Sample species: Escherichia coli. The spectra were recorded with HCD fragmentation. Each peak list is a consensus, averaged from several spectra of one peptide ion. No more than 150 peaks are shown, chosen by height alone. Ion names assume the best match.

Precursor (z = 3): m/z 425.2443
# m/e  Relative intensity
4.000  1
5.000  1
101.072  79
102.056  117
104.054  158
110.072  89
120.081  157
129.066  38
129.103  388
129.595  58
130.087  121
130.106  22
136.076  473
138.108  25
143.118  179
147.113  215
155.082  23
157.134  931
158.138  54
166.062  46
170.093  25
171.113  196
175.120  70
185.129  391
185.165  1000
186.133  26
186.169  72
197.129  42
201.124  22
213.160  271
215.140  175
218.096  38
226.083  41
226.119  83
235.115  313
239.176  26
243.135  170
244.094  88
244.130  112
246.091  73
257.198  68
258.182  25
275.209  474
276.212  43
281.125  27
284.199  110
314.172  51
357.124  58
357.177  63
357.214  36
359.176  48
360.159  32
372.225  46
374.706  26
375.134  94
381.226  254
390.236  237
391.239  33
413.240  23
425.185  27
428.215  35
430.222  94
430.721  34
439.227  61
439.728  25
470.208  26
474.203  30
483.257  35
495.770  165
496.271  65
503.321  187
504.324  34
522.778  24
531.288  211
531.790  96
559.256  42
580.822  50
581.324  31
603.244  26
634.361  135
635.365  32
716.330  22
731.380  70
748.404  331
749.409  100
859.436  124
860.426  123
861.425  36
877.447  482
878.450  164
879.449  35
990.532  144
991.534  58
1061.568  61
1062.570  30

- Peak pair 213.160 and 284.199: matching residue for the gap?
  Gap of 71.039 observed, consistent with residue mass 71.037 for alanine (A).

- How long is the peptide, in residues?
  11 amino acid residues.

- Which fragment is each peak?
  185.165 [a(2)], 157.134 [int(AL-CO)], 877.447 [y(7)], 275.209 [y(2)], 185.129 [int(AL)], 129.103 [y(1)-H2O], 748.404 [y(6)], 213.160 [b(2)], 390.236 [y(3)], 147.113 [y(1)], 531.288 [y(9)²⁺], 171.113 [int(VA)], 503.321 [y(4)], 143.118 [int(VA-CO)], 215.140 [int(LE-CO)], 243.135 [int(LE)], 495.770 [y(8)²⁺], 878.450 [y(7) 13C], 104.054 [Imm-M], 990.532 [y(8)], 634.361 [y(5)], 859.436 [y(7)-H2O], 860.426 [y(7)-NH3], 130.087 [y(1)-NH3], 102.056 [Imm-E], 244.130 [int(DK)], 284.199 [b(3)], 749.409 [y(6) 13C], 531.790 [y(9)²⁺ 13C], 375.134 [int(ENM)], 430.222 [y(7)-H2O²⁺], 244.094 [int(EN)], 246.091 [int(NM)], 186.169 [a(2) 13C], 731.380 [y(6)-NH3], 257.198 [y(2)-H2O], 496.271 [y(8)²⁺ 13C], 357.177 [int(LEN)], 1061.568 [y(9)], 439.227 [y(7)²⁺], 129.595 [y(2)-NH3²⁺], 991.534 [y(8) 13C], 357.124 [int(ENM-H2O)], 158.138 [int(AL-CO) 13C], 314.172 [int(ALE)], 580.822 [y(10)²⁺], 359.176 [int(NMI)], 372.225 [y(3)-H2O], 276.212 [y(2) 13C], 226.083 [int(EN-H2O)], 218.096 [int(NM-CO)], 861.425 [y(7)-NH3 13C], 357.214 [int(IDK)], 428.215 [int(ALEN)], 879.449 [y(7) 13C2], 504.324 [y(4) 13C], 430.721 [y(7)-H2O²⁺ 13C], 391.239 [y(3) 13C], 360.159 [int(MID)], 635.365 [y(5) 13C], 581.324 [y(10)²⁺ 13C], 474.203 [int(NMID)], 1062.570 [y(9) 13C], 186.133 [int(AL) 13C], 374.706 [y(6)²⁺], 138.108 [y(2)²⁺], 258.182 [y(2)-NH3], 439.728 [y(7)²⁺ 13C], 522.778 [y(9)-NH3²⁺], 413.240 [int(VALE)], 130.106 [y(1)-H2O 13C]

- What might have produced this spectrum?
  IVALENMIDKK [99%]

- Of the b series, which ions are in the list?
  b2 and b3.

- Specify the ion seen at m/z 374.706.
  At m/z 374.706 the ion is y(6)²⁺, which denotes the last 6 residues (NMIDKK), charge 2+.